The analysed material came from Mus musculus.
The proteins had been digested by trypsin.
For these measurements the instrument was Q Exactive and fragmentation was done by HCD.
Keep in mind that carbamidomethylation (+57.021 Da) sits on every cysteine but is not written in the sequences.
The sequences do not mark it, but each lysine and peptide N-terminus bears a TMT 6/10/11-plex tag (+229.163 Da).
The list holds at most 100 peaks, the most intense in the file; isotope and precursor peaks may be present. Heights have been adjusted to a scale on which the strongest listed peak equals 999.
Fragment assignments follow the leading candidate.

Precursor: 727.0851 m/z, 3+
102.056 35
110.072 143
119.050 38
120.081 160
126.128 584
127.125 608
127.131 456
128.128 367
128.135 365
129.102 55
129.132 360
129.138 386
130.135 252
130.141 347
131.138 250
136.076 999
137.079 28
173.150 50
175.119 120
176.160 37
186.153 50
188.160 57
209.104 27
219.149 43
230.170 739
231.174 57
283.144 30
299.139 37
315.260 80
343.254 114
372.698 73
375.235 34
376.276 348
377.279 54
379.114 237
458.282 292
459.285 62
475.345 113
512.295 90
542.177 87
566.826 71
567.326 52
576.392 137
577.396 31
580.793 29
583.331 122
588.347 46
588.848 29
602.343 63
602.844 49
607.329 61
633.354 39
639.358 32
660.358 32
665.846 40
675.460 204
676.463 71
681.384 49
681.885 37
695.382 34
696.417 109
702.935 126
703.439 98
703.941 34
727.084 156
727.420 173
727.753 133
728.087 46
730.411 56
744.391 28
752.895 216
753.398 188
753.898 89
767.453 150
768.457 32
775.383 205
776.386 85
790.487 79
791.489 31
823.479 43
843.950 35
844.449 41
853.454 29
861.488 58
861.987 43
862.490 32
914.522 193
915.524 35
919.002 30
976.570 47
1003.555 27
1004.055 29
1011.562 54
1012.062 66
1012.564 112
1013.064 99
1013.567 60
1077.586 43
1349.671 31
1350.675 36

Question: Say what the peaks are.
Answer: 376.276 -> y1 | 475.345 -> y2 | 576.392 -> y3 | 675.460 -> y4 | 790.487 -> y5 | 976.570 -> y6 | 702.935 -> y8++ | 861.488 -> y10++ | 919.002 -> y11++ | 343.254 -> b1 | 458.282 -> b2 | 660.358 -> b3 | 775.383 -> b4 | 566.826 -> b5++ | 602.343 -> b6++ | 695.382 -> b7++ | 752.895 -> b8++ | 843.950 -> b10-H2O++ | 844.449 -> b10-NH3++ | 315.260 -> a1 | 727.084 -> prec+++ | 730.411 -> internal DKAW | 230.170 -> whole tag | 126.128 -> reporter | 127.125 -> reporter | 127.131 -> reporter | 128.128 -> reporter | 128.135 -> reporter | 129.132 -> reporter | 129.138 -> reporter | 130.135 -> reporter | 130.141 -> reporter | 131.138 -> reporter | 231.174 -> whole tag 13C | 377.279 -> y1 13C | 459.285 -> b2 13C | 567.326 -> b5++ 13C | 577.396 -> y3 13C | 602.844 -> b6++ 13C | 676.463 -> y4 13C | 703.439 -> y8++ 13C | 703.941 -> y8++ 13C2 | 727.420 -> prec+++ 13C | 727.753 -> prec+++ 13C2 | 728.087 -> prec+++ 13C3 | 753.398 -> b8++ 13C | 753.898 -> b8++ 13C2 | 776.386 -> b4 13C | 791.489 -> y5 13C | 861.987 -> y10++ 13C | 862.490 -> y10++ 13C2

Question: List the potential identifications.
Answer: {"LDW[+15.9949]DKAWDVTVK": "strong"}

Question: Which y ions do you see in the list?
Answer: y1, y2, y3, y4, y5, y6, y8, y10 and y11.

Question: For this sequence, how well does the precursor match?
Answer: The calculated m/z comes out at 727.0837, for an error of +1.9 ppm.

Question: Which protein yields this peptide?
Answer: Glycogen phosphorylase, muscle form (Pygm, Q9WUB3), residues 360 to 371.

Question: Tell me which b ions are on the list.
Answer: b1, b2, b3, b4, b5, b6, b7 and b8.